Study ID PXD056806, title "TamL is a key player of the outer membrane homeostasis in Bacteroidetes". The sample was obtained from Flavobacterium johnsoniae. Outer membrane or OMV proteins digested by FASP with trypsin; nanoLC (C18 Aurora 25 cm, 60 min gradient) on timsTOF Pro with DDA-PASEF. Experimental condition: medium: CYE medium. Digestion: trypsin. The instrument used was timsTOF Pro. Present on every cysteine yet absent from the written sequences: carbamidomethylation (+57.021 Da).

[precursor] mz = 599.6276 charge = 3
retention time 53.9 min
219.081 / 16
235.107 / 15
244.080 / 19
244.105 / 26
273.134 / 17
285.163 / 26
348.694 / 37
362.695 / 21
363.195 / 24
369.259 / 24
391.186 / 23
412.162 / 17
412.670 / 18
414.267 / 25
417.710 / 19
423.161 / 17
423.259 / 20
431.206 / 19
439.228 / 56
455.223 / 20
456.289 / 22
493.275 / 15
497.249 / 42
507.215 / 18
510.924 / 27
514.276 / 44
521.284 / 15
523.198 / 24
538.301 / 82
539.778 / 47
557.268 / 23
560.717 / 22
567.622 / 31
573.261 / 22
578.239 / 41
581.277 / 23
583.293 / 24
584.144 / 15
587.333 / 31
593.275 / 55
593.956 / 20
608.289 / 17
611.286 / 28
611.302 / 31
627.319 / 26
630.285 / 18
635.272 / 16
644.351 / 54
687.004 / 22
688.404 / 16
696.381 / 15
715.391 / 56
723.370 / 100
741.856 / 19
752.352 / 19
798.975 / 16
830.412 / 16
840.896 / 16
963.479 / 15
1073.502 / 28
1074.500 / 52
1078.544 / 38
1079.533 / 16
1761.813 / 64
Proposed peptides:
1. RIVSMGADDQWVYTR [99%]
Mass error: -3.7 ppm | Bond coverage: 9 of 14 | From protein: SusC-like TonB-dependent receptor (Fjoh_3882, A5FD25) | Location: 394-408 | Protein's organism: Flavobacterium johnsoniae
Fragment matches:
285.163	b5-H2O++
362.695	y5++
369.259	b3+
417.710	y6-H2O++
439.228	y3+
456.289	b4+
538.301	y4+
587.333	b5+
593.956	p-NH3+++
627.319	b6-NH3+
630.285	b11++
644.351	b6+
715.391	b7+
752.352	b13-H2O++
830.412	b8+
1073.502	b10+